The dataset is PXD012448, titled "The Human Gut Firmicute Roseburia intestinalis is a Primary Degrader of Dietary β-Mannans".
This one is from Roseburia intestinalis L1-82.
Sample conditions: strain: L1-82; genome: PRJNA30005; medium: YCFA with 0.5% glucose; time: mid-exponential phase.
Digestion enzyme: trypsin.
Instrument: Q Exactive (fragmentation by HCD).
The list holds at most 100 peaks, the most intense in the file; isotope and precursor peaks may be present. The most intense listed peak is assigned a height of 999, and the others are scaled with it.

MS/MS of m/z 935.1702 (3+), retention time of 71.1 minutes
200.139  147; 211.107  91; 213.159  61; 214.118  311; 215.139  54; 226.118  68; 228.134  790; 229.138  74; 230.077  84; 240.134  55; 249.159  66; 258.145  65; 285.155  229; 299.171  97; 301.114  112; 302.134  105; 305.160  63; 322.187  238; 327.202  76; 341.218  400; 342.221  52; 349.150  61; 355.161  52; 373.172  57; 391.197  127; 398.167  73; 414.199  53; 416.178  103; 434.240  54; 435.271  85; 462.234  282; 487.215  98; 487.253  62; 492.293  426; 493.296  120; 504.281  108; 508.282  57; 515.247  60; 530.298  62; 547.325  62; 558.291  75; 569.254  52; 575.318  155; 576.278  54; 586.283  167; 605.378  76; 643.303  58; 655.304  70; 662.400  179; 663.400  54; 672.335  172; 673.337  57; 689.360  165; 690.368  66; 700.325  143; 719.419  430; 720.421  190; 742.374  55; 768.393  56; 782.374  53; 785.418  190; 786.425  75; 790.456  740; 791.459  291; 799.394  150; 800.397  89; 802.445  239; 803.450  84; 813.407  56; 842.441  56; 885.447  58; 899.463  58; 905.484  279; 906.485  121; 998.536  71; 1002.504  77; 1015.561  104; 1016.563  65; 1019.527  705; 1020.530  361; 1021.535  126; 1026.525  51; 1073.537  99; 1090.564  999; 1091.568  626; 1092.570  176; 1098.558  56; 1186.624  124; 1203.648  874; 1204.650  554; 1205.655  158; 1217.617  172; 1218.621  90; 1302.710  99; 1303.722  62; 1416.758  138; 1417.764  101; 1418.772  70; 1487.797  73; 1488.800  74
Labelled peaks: 322.187 = y2 | 435.271 = y3 | 492.293 = y4 | 605.378 = y5 | 662.400 = y6 | 719.419 = y7 | 790.456 = y8 | 905.484 = y9 | 1019.527 = y10 | 1090.564 = y11 | 1203.648 = y12 | 1302.710 = y13 | 1416.758 = y14 | 1487.797 = y15 | 228.134 = b2 | 341.218 = b3 | 504.281 = b4 | 575.318 = b5 | 689.360 = b6 | 802.445 = b7 | 1015.561 = b10 | 1217.617 = b12 | 305.160 = y2-17 | 1002.504 = y10-17 | 1073.537 = y11-17 | 1186.624 = y12-17 | 211.107 = b2-17 | 487.253 = b4-17 | 558.291 = b5-17 | 672.335 = b6-17 | 785.418 = b7-17 | 842.441 = b8-17 | 899.463 = b9-17 | 998.536 = b10-17 | 200.139 = a2 | 547.325 = a5 | 213.159 = int VL | 214.118 = int NV | 230.077 = int ND | 285.155 = int NIG | 299.171 = int ANI | 301.114 = int AND | 302.134 = int VSD | 327.202 = int NVL | 349.150 = int YAN | 373.172 = int SDVA | 391.197 = int NLY | 414.199 = int LAND | 462.234 = int NLYA | 229.138 = b2+i | 342.221 = b3+i | 493.296 = y4+i | 663.400 = y6+i | 673.337 = b6-17+i | 690.368 = b6+i | 720.421 = y7+i | 786.425 = b7-17+i | 791.459 = y8+i | 803.450 = b7+i | 906.485 = y9+i | 1016.563 = b10+i | 1020.530 = y10+i | 1021.535 = y10+2i | 1091.568 = y11+i | 1092.570 = y11+2i | 1204.650 = y12+i | 1205.655 = y12+2i | 1218.621 = b12+i | 1303.722 = y13+i | 1417.764 = y14+i | 1418.772 = y14+2i | 1488.800 = y15+i
Matches: {"INLYANIGGVSDVANVLANDAGGIGLFR": "high"}
Formula: C124H199N35O39
Bonds covered: 22 of 27
Observed mass: 2802.489 Da
Residues whose order the peaks leave open: I1-N2, G8-V10, S11-D12, F27-R28